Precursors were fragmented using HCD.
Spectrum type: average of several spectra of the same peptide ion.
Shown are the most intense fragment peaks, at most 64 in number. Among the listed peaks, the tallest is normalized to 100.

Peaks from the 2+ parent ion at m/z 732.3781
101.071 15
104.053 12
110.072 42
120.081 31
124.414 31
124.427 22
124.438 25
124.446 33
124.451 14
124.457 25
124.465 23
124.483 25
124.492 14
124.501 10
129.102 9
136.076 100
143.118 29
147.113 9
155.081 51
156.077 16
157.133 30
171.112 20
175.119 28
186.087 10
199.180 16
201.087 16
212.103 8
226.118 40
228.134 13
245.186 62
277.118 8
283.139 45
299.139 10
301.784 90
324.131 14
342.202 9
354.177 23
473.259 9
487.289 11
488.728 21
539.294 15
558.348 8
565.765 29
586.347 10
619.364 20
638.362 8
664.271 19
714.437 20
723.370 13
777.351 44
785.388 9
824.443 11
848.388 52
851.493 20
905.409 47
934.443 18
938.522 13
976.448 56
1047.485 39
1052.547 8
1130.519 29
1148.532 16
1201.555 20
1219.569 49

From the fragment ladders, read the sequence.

Since the precursor at m/z 732.3781 has charge 2+, its neutral mass is 1462.742 Da.

From a start of one proton (1.007), the b ions read from the N-terminal end:
b? 324.131: +323.124 = possibly H + W (order not shown)
b? 664.271: +340.140 = unidentified residues
b? 777.351: +113.080 = L/I
b? 848.388: +71.037 = A
b? 905.409: +57.021 = G
b? 976.448: +71.039 = A
b? 1047.485: +71.037 = A
b? 1148.532: +101.047 = T
b? 1219.569: +71.037 = A
The last b ion falls 226.17 short of MH+ minus water, which corresponds to maybe L/I + L/I

Result: {323.124}{340.140}LAGAATA{226.17}, incomplete where a mass is shown. L stands for leucine or isoleucine, which have the same mass.

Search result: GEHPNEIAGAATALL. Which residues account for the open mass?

323.124 Da is GEH, whose residues add up to 323.123.
340.140 Da is PNE, whose residues add up to 340.138.
226.17 Da is LL, whose residues add up to 226.168.
Peptide mass: 1462.742 Da (calculated).

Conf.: 0.99
Fragment matches: 110.07: immonium H, 245.19: y2, 324.13: b3, 488.73: b10^2+, 565.77: b12-18^2+, 664.27: b6, 723.37: prec-18^2+, 777.35: b7, 848.39: b8, 905.41: b9, 976.45: b10, 1047.49: b11, 1130.52: b12-18, 1148.53: b12, 1201.56: b13-18, 1219.57: b13